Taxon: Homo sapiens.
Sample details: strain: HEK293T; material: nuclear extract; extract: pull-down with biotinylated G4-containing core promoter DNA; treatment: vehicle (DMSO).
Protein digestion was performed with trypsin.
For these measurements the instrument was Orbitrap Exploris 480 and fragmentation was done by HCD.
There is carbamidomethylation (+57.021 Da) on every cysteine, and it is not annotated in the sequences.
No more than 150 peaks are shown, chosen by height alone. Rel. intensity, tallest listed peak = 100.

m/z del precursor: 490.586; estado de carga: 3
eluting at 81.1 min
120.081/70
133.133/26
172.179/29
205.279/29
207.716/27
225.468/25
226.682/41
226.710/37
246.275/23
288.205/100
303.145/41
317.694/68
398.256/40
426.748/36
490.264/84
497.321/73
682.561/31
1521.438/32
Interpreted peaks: 303.145 is y2, 398.256 is b3, 497.321 is b4, 317.694 is b5++, 426.748 is b7++, 120.081 is imm F
Top hit: RQLVHFAWEHF
Confidence: very high
Chemical formula: C71H96N20O15 | Calculated monoisotopic mass: 1468.7364 Da | Explained intensity: 40% | Backbone bonds with an ion: 5 of 10 | Protein: Opioid growth factor receptor (OGFR, Q9NZT2) | Location: 268-278 | Species: Homo sapiens | Measured neutral mass: 1468.736 Da | Cleavage: one end was not made by the enzyme | Residues whose order the peaks leave open: R1-L3, F6-A7, W8-E9, H10-F11